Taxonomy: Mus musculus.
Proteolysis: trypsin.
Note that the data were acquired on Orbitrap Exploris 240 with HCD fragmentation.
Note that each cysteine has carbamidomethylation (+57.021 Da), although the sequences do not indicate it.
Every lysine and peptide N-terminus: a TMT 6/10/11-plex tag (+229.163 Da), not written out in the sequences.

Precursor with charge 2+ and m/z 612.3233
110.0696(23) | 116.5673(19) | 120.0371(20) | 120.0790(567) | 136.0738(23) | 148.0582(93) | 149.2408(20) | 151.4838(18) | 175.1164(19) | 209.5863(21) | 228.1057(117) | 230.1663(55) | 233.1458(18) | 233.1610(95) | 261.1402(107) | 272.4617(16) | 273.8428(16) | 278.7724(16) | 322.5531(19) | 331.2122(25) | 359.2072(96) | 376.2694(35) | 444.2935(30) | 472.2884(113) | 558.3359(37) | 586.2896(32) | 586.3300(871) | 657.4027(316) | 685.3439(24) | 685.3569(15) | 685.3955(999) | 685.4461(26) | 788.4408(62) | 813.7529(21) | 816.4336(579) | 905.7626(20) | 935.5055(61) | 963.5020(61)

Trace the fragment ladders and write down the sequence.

A precursor at m/z 612.3233 with charge 2+ means a neutral mass of 1222.632 Da.

Start at 1.007 (a proton) and follow the b series from the N-terminus:
b1 359.2072: +358.1999 = E with the terminal +229.16
b2 472.2884: +113.0812 = L/I
b3 586.3300: +114.0416 = N
b4 685.3955: +99.0655 = V
b5 816.4336: +131.0381 = M
b6 963.5020: +147.0684 = F
Remainder from the last b ion to MH+ minus water: 242.13 = a gap that could be E + L/I

Partial sequence: ELNVMF<gap 242.13>. L is written for L/I.

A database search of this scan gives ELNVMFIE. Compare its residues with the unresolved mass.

IE accounts for the 242.13 gap (calc. 242.127).
Peptide mass: 1222.647 Da (calculated).

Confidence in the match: confident
Assignments:
mz,ion
148.0582,y1+
261.1402,y2+
359.2072,b1+
472.2884,b2+
586.3300,b3+
685.3955,b4+
816.4336,b5+
963.5020,b6+
331.2122,a1+
444.2935,a2+
558.3359,a3+
657.4027,a4+
788.4408,a5+
935.5055,a6+
120.0790,imm. F
230.1663,cleaved tag